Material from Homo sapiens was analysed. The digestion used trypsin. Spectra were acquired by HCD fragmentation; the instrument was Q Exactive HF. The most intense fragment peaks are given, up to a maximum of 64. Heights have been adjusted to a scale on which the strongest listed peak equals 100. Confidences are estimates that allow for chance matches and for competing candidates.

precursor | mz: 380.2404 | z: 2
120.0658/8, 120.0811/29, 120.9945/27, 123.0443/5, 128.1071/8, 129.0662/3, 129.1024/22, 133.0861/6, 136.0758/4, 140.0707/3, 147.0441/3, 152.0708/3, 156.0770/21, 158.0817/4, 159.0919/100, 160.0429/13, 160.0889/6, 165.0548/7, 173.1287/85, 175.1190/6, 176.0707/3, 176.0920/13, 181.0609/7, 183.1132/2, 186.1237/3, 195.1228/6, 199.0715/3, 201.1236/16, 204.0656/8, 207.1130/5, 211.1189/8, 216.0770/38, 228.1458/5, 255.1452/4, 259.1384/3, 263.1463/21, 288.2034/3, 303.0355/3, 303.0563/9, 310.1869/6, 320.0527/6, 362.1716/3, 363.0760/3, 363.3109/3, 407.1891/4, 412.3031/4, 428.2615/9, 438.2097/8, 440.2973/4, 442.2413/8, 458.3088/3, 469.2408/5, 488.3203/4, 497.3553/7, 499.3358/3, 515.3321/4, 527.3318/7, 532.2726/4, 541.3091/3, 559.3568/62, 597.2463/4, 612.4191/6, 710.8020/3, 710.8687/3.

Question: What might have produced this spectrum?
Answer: SIARVLT (confidence 95%)

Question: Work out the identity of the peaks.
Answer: y1 +T = 120.0658, y4 +RVL = 488.3203, y5 +A = 559.3568, b2 +SI = 201.1236, b4 +AR = 428.2615, b5 +V = 527.3318, b2-H2O = 183.1132, a2 = 173.1287, a5 = 499.3358, int(IARV) = 440.2973

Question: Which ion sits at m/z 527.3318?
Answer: For m/z 527.3318, the assignment is b5: the first 5 residues (SIARV), charge 1+.

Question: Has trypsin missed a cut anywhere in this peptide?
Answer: 1 (after R4).